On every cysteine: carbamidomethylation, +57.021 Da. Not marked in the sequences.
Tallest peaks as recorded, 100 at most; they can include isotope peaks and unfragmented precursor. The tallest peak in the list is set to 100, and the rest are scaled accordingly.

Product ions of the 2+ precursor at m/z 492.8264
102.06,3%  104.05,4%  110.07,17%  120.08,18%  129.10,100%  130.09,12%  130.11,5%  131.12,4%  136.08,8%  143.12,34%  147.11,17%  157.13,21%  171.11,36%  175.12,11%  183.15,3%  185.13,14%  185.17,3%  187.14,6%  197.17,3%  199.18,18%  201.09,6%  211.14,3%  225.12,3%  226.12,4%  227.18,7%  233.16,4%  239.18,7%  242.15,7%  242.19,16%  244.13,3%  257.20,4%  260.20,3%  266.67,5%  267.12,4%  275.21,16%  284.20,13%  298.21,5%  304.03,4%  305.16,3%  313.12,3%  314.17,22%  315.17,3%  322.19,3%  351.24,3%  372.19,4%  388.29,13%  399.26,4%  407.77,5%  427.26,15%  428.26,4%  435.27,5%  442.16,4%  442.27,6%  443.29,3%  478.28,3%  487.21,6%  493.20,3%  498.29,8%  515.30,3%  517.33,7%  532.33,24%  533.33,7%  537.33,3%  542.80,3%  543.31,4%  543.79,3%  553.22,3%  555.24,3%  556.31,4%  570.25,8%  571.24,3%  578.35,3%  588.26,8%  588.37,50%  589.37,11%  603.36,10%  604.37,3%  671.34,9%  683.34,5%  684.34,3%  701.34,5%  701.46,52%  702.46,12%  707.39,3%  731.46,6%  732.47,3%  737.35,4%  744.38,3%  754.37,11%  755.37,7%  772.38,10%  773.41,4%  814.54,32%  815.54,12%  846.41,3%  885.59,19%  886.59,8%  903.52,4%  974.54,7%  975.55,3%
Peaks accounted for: y1 147.11, y2 275.21, y3 388.29, y4 517.33, y5 588.37, y6 701.46, y7 814.54, y7^2 407.77, y8^2 443.29, b2 171.11, b3 284.20, y1-18 129.10, y1-17 130.09, y2-18 257.20, y7-17^2 399.26, a2 143.12, int. AII 298.21, int. IAE 314.17, int. IIAE 427.26, int. AELK 442.27, imm. E 102.06, y1-18+i 130.11, int. IAE+i 315.17, int. IIAE+i 428.26, y5+i 589.37, y6+i 702.46, y7+i 815.54
Peptide call: VAIIAELKK (confidence 0.99)
Elemental formula: C46H85N11O12
Calculated monoisotopic mass: 983.6379 Da
Precursor mass error: +0.3 ppm
Intensity explained: 52%
Bond coverage: 8 of 8
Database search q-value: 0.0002
Taxon: Helicobacter cinaedi
Stretches of unproven order: none

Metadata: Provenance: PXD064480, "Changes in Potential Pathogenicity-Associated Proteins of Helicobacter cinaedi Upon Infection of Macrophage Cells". The sample derives from Helicobacter cinaedi CCUG 18818 = ATCC BAA-847. Cleavage enzyme: trypsin. Source instrument: Q Exactive HF.